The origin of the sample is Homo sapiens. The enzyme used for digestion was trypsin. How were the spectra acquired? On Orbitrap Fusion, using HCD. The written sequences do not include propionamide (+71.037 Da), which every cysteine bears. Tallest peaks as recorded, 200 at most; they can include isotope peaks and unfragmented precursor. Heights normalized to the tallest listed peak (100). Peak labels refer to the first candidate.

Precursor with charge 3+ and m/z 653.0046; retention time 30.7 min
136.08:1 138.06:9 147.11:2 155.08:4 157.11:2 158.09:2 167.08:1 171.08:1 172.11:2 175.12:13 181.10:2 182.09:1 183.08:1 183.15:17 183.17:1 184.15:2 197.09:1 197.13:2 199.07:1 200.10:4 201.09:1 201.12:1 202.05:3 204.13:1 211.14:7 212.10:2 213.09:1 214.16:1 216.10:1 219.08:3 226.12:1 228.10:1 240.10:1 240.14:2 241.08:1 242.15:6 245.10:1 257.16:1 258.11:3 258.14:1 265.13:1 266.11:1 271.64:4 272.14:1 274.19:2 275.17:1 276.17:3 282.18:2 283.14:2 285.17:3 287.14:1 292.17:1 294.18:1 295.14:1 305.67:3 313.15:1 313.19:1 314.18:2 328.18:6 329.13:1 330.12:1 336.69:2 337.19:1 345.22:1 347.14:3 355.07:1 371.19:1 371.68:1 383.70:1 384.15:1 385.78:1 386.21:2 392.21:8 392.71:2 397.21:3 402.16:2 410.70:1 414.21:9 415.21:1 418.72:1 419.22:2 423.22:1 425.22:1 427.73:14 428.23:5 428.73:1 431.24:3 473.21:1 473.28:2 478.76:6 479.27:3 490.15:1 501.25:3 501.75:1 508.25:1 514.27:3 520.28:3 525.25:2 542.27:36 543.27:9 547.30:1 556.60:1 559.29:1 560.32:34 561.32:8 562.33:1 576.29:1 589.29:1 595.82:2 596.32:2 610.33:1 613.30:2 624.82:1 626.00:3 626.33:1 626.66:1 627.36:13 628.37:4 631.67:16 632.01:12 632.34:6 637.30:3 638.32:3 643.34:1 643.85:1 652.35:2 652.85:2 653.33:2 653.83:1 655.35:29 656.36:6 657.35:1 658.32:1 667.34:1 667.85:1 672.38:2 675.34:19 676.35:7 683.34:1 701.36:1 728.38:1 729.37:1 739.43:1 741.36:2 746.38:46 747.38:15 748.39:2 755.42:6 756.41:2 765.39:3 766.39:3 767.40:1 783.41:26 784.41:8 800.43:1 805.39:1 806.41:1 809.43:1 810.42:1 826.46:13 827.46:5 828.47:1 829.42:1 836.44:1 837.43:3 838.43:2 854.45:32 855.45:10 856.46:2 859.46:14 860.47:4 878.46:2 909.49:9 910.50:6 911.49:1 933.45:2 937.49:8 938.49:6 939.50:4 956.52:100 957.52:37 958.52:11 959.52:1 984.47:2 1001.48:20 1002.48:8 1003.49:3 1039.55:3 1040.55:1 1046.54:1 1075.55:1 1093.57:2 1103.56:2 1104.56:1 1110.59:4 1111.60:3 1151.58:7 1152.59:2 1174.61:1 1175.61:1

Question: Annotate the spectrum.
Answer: y1 +R 175.12, y2 +V 274.19, y3 +A 345.22, y4 +Q 473.28, y5 +S 560.32, y6 +D 675.34, y7 +A 746.38, y8 +L 859.46, y9 +P 956.52, y9^2+ 478.76, y10 +M(ox) 1103.56, b2 +RQ 285.17, b3 +E 414.21, b4 +Q 542.27, b4^2+ 271.64, b5 +I 655.35, b5^2+ 328.18, b6 +Q 783.41, b6^2+ 392.21, b7 +A 854.45, b7^2+ 427.73, b8 +M(ox) 1001.48, b8^2+ 501.25, y1-H2O 157.11, y1-NH3 158.09, y2-NH3 257.16, y6-NH3 658.32, y10-CH4SO 1039.55, y11-CH4SO 1110.59, b4-NH3 525.25, b6-NH3 766.39, b6-NH3^2+ 383.70, b7-H2O 836.44, b7-NH3 837.43, b7-H2O^2+ 418.72, b7-NH3^2+ 419.22, b8-CH4SO 937.49, b8-NH3 984.47, a3 386.21, a4 514.27, a5 627.36, a6 755.42, a7 826.46, precursor-CH4SO^3+ 631.67, internal QA-CO 172.11, internal PL-CO 183.15, internal QA 200.10, internal PL 211.14, internal QI-CO 214.16, internal SQ 216.10, internal AM(ox) 219.08, internal QE-H2O 240.10, internal QI 242.15, internal M(ox)P 245.10, internal QE 258.11, internal PLA 282.18, internal SQA 287.14, internal IQA 313.19, internal QAM(ox) 347.14, internal PLAD 397.21, internal ADSQ 402.16, internal PL-CO isotope 184.15, b4^2+ isotope 272.14, b6^2+ isotope 392.71, b3 isotope 415.21, b7^2+ isotope 428.23, b7^2+ 2nd isotope 428.73, y9^2+ isotope 479.27, b8^2+ isotope 501.75, b4 isotope 543.27, y5 isotope 561.32, y5 2nd isotope 562.33, a5 isotope 628.37, precursor-CH4SO^3+ isotope 632.01, precursor-CH4SO^3+ 2nd isotope 632.34, b5 isotope 656.36, y6 isotope 676.35, y7 isotope 747.38, y7 2nd isotope 748.39, b6-NH3 isotope 767.40, b6 isotope 784.41, a7 isotope 827.46, b7-NH3 isotope 838.43, b7 isotope 855.45, b7 2nd isotope 856.46, y8 isotope 860.47, b8-CH4SO isotope 938.49, b8-CH4SO 2nd isotope 939.50, y9 isotope 957.52, y9 2nd isotope 958.52, y9 3rd isotope 959.52, b8 isotope 1002.48, b8 2nd isotope 1003.49, y10-CH4SO isotope 1040.55, y10 isotope 1104.56, y11-CH4SO isotope 1111.60

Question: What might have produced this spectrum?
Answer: RQEQIQAM(ox)PLADSQAVR
Confidence: 0.99

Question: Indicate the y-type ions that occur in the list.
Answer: y1, y2, y3, y4, y5, y6, y7, y8, y9 and y10.

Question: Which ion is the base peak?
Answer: The peak at m/z 956.52 is the ion y9, which here means the last 9 residues (PLADSQAVR), charge 1+.